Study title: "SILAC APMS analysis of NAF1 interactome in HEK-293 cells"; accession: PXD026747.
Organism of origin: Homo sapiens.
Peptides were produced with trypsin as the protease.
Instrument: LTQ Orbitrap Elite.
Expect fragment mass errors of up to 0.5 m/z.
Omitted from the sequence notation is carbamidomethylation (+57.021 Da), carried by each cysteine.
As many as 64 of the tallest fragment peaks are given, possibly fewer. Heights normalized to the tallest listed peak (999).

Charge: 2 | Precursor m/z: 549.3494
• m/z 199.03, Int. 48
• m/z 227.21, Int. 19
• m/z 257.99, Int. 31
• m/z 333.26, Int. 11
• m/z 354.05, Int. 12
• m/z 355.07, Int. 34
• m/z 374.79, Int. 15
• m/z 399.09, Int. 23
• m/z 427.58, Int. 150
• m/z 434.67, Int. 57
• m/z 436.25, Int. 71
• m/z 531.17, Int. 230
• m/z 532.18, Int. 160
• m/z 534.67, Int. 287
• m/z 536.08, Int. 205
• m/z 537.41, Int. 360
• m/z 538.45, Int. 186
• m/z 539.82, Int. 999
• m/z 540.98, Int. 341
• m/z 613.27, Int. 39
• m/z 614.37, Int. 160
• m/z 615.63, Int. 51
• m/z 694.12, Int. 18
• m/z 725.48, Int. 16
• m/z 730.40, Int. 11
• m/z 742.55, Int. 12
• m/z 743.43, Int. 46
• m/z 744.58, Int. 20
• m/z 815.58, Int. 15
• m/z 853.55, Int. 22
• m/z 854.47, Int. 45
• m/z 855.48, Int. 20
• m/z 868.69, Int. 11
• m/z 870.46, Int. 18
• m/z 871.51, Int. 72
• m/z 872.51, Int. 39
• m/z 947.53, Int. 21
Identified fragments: 614.37 (y5) | 743.43 (y6 +E) | 871.51 (y7 +Q) | 436.25 (y7++) | 355.07 (b3 +IIQ) | 947.53 (b8) | 853.55 (y7-H2O) | 854.47 (y7-NH3) | 199.03 (a2) | 744.58 (y6 isotope) | 855.48 (y7-NH3 isotope) | 872.51 (y7 isotope)
First choice: IIQEPPHK[+4.0251]K[+4.0251], confident
Modified residues: a SILAC label on K8 and a SILAC label on K9; Formula: C50H76[2H]8N14O13; Monoisotopic mass: 1096.6844 Da; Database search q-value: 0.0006; Protein's organism: Homo sapiens; Measured neutral mass: 1096.684 Da